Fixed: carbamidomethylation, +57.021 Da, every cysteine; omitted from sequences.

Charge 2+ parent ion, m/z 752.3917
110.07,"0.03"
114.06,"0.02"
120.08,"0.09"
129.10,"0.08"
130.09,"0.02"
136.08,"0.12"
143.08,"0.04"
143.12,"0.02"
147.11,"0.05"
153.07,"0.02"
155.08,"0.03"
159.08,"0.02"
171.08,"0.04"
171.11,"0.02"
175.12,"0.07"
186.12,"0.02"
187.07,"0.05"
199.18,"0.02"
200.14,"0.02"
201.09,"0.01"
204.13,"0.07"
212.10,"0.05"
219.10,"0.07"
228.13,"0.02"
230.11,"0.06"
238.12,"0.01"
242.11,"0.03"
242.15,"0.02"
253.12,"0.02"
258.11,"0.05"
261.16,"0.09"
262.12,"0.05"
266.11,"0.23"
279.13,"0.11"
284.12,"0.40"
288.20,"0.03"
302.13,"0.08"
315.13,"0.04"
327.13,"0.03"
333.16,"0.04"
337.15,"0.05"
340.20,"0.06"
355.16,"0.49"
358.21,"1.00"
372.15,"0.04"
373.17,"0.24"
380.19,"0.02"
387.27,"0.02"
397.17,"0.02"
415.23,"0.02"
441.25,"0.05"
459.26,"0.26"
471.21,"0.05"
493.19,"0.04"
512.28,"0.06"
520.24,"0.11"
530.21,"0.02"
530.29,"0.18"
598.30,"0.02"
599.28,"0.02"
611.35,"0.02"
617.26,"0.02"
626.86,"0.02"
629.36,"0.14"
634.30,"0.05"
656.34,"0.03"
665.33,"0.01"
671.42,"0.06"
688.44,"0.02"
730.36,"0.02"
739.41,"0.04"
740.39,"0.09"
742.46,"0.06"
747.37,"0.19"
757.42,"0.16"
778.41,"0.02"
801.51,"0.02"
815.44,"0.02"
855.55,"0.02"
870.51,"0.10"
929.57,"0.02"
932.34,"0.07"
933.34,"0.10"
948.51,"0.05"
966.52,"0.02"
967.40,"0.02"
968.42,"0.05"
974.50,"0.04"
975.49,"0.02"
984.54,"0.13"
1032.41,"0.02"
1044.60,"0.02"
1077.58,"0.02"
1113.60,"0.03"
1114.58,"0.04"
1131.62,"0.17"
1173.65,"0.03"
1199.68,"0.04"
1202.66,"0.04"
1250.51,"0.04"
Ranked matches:
1. (ac)-ASTAFNLQVATPGGK (99%)
Formula: C66H106N18O22 | Theoretical neutral mass: 1502.7729 Da | Error: -2.7 ppm | Matched intensity: 68% | Protein's organism: Homo sapiens | Residues the ladder does not order: none
Fragment ions: b1 (114.06) | imm(F) (120.08) | y1-H2O (129.10) | y1-NH3 (130.09) | internal-VA-CO (143.12) | y1 (147.11) | internal-PG (155.08) | internal-VA (171.11) | y2-H2O (186.12) | internal-NL-CO (200.14) | b2 (201.09) | y2 (204.13) | internal-PGG (212.10) | internal-NL (228.13) | internal-LQ (242.15) | y3 (261.16) | internal-FN (262.12) | b3-H2O (284.12) | b3 (302.13) | internal-AFN (333.16) | y4-H2O (340.20) | b4-H2O (355.16) | y4 (358.21) | b4 (373.17) | y5-H2O (441.25) | y5 (459.26) | y6-H2O (512.28) | b5 (520.24) | y6 (530.29) | y7-H2O (611.35) | b6-NH3 (617.26) | y7 (629.36) | y8-H2O (739.41) | y8-NH3 (740.39) | b7 (747.37) | y8 (757.42) | y9 (870.51) | b9 (974.50) | y10 (984.54) | y11-H2O (1113.60) | y11-NH3 (1114.58) | y11 (1131.62) | y12 (1202.66)

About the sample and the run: Sample species: Homo sapiens. The technique used to fragment the peptides was HCD.